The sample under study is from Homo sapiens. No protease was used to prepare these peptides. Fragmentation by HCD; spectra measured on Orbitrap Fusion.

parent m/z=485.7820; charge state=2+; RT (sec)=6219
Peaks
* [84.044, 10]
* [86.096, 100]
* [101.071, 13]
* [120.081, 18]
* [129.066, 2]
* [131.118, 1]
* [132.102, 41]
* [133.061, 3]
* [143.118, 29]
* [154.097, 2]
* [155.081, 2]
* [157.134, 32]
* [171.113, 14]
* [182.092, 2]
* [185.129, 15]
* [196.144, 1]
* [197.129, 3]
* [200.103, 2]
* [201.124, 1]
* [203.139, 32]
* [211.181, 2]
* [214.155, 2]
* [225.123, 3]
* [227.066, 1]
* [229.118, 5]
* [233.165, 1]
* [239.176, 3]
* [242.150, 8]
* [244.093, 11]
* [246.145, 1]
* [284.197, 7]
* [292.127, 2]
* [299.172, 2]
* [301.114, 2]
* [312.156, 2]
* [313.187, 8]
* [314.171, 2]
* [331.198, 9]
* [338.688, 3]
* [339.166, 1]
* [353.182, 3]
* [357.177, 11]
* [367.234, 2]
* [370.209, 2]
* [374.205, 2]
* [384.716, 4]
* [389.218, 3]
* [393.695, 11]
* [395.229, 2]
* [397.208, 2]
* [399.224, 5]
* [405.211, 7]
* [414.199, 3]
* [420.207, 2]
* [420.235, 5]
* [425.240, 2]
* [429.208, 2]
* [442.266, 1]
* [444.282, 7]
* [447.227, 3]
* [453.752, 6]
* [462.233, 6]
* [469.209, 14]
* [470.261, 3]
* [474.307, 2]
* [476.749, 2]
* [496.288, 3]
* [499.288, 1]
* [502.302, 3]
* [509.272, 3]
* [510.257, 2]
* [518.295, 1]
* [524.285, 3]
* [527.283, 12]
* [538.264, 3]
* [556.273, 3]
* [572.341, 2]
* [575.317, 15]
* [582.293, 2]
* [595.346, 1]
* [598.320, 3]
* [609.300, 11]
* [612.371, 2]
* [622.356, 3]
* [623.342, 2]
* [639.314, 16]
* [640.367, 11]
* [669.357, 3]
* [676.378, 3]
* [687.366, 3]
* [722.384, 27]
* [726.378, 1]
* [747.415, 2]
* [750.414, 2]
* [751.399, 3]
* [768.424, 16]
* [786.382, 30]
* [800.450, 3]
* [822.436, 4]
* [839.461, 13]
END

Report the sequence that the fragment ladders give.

The precursor sits at m/z 485.7820 with charge 2+, so the neutral mass is 969.549 Da.

y series from the C-terminal end, starting value H2O + H+ (19.018):
y1 132.102: +113.084 = L/I
y2 203.139: +71.037 = A
y3 331.198: +128.059 = Q
y4 444.282: +113.084 = L/I
y5 572.341: +128.059 = Q
y6 687.366: +115.025 = D
y7 800.450: +113.084 = L/I
Difference between MH+ and the last y ion: 170.11 = a mass that would fit A + V, or G + L/I

The b ladder begins at 1.007 (a proton) and is read from the N-terminus:
b2 171.113: +170.106 = a mass that would fit A + V, or G + L/I
b3 284.197: +113.084 = L/I
b4 399.224: +115.027 = D
b5 527.283: +128.059 = Q
b6 640.367: +113.084 = L/I
b7 768.424: +128.057 = Q
b8 839.461: +71.037 = A
The gap from the last b ion to the whole peptide (MH+, less water) is 113.09, which corresponds to L/I

So far the sequence reads [170.106]LDQLQAL, with masses in place of the unread parts. Mass does not tell L from I, so L stands for either.

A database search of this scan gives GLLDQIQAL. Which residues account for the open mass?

170.106: GL, 170.106 by calculation
The peptide's calculated mass is 969.549 Da.

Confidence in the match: almost certain
Marked peaks: immonium L/I 86.096 | y1 132.102 | y2 203.139 | a2 143.118 | b7 768.424 | y2-H2O 185.129 | b2 171.113 | b8 839.461 | immonium Q 101.071 | b5 527.283 | int(LDQ) 357.177 | int(DQ) 244.093 | b6 640.367 | immonium Q-NH3 84.044 | y3 331.198 | int(QI) 242.150 | y3-H2O 313.187 | y4 444.282 | b3 284.197 | b4 399.224 | int(LD) 229.118 | b8-NH3 822.436 | b7-NH3 751.399 | y6-H2O 669.357 | y6 687.366 | y7 800.450 | int(LLDQ) 470.261 | b5-H2O 509.272 | b6-H2O 622.356 | b5-NH3 510.257 | b6-NH3 623.342 | y5 572.341 | y3-NH3 314.171 | int(QI-CO) 214.155 | int(QA) 200.103 | a6 612.371 | b7-H2O 750.414 | int(QIQ) 370.209 | a5 499.288 | int(LD-CO) 201.124